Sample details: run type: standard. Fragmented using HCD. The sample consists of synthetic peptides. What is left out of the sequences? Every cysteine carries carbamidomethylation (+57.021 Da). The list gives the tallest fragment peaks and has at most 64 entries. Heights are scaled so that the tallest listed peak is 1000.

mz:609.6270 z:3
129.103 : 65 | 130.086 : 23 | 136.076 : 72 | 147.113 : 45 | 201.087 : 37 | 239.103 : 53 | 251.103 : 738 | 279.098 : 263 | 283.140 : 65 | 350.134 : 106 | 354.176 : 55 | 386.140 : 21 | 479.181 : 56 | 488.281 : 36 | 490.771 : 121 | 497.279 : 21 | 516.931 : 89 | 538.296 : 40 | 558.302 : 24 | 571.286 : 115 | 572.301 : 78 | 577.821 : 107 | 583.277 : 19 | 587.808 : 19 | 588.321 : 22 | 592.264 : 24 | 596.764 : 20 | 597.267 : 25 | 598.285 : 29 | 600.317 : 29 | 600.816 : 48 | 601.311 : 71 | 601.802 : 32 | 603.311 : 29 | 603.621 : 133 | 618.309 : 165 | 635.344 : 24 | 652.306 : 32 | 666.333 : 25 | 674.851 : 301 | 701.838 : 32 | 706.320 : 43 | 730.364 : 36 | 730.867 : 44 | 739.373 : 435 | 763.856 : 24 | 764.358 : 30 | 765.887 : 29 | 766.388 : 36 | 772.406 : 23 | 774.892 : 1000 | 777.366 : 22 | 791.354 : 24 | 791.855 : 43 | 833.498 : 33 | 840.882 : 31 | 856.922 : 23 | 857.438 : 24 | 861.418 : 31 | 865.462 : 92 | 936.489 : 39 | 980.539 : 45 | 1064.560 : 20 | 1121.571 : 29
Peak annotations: 147.113 (y1 +K); 488.281 (y5); 635.344 (y6 +F); 772.406 (y7 +H); 538.296 (y9^2 +FR); 618.309 (y10^2 +C); 674.851 (y11^2 +L); 739.373 (y12^2 +E); 774.892 (y13^2 +A); 516.931 (y13^3); 571.286 (y14^3 +Y); 279.098 (b2 +DY); 350.134 (b3 +A); 479.181 (b4 +E); 592.264 (b5 +L); 596.764 (b9^2); 791.354 (b13^2); 840.882 (b14^2 +V); 129.103 (y1-H2O); 130.086 (y1-NH3); 666.333 (y11-NH3^2); 730.364 (y12-H2O^2); 730.867 (y12-NH3^2); 765.887 (y13-H2O^2); 251.103 (a2); 603.621 (p-H2O^3); 201.087 (internal AE); 136.076 (immonium Y); 597.267 (b9^2 isotope); 766.388 (y13-H2O^2 isotope); 791.855 (b13^2 isotope)
Peptide matches:
- DYAELCFRHFGGQVK (0.99)
PTMs: only the fixed ones
Mass error: +1.2 ppm
Precursor neutral mass: 1825.859 Da